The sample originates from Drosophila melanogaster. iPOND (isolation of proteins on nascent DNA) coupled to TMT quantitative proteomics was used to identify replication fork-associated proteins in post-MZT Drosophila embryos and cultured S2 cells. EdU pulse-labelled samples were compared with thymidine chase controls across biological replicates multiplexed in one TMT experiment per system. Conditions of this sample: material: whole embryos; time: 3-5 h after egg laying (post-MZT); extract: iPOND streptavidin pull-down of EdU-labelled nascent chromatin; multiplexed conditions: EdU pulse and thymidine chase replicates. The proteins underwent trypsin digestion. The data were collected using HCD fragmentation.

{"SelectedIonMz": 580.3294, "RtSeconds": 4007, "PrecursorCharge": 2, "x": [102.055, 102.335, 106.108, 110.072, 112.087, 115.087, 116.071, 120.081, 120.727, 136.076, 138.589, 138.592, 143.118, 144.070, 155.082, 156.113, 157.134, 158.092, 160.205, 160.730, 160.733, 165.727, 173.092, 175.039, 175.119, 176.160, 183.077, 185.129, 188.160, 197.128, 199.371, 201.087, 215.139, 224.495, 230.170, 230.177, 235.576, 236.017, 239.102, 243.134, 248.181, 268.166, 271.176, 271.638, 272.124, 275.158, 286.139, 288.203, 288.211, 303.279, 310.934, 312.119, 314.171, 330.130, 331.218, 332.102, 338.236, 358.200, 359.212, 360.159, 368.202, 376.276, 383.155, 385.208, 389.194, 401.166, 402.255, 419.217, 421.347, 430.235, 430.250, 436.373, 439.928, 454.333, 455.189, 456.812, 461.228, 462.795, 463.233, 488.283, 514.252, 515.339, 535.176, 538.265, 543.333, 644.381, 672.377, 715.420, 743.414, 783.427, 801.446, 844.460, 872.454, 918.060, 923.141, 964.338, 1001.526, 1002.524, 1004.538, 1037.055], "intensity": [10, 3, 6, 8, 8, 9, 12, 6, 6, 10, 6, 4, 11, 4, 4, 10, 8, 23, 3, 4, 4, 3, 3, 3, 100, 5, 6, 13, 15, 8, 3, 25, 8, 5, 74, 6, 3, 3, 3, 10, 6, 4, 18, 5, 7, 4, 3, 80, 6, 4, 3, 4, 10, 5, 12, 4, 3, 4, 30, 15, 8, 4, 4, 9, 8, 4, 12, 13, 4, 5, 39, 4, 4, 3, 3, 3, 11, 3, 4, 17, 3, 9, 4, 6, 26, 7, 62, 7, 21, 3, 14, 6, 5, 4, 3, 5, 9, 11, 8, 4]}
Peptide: (tmt)-EAELAELR, 0.90; or (tmt)-EALEAELR, 0.10
These differ by one swap of neighbours.
Calculated mass: 1158.6447 Da
Precursor error: -0.4 ppm
Explained intensity: 60%
Bond coverage: 6 of 7
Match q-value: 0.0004
Protein: GH13213p (Rsph3, Q9VRY7)
Residues: 492-499
Taxon: Drosophila melanogaster
Observed mass: 1158.644 Da
Residues whose order the peaks leave open: E3-L4
Fragment ions for the leading candidate: 102.055 = imm E; 112.087 = imm R-NH3; 157.134 = internal LA-CO; 158.092 = y1-NH3; 173.092 = internal AE-CO; 175.119 = y1; 183.077 = internal AE-H2O; 185.129 = internal LA; 201.087 = internal AE; 215.139 = internal EL-CO; 230.170 = intact tag; 243.134 = internal EL; 271.176 = y2-NH3; 288.203 = y2; 314.171 = internal AEL; 331.218 = a1; 359.212 = b1; 385.208 = internal AELA; 402.255 = a2; 430.250 = b2; 488.283 = y4; 644.381 = a4; 672.377 = b4; 715.420 = a5; 743.414 = b5; 801.446 = y7; 844.460 = a6; 872.454 = b6